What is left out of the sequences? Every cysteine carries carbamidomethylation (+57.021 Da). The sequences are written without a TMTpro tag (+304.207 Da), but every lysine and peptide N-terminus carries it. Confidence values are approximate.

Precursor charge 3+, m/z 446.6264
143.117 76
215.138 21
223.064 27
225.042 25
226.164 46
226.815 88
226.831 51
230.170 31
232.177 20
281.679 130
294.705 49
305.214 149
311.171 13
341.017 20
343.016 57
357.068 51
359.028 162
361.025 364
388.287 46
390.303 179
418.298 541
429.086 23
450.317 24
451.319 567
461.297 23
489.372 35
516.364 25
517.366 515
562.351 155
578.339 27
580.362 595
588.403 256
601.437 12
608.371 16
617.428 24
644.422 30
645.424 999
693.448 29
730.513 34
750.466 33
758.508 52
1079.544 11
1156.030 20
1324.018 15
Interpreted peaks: y1 at 451.319 | y1²⁺ at 226.164 | y2 at 580.362 | y3 at 693.448 | y4 at 750.466 | b1 at 418.298 | b2 at 517.366 | b3 at 588.403 | b4 at 645.424 | b5 at 758.508 | y2-H2O at 562.351 | y2-H2O²⁺ at 281.679 | a1 at 390.303 | a2 at 489.372 | a4 at 617.428 | a5 at 730.513 | intact tag at 305.214
Match: IVAGIEK (55%) or LVAGLEK (30%) or IVAGLEK (15%)
Neutral mass: 1336.857 Da

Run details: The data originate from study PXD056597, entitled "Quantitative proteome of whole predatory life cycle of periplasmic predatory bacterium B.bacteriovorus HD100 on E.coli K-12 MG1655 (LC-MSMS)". The origin of the sample is Bdellovibrio bacteriovorus HD100. Sample details: strain: HD100 and K-12 MG1655; material: cell pellet; genotype: wild type; medium: Ca/HEPES buffer. The digest was prepared with trypsin. Acquired on Orbitrap Fusion Lumos.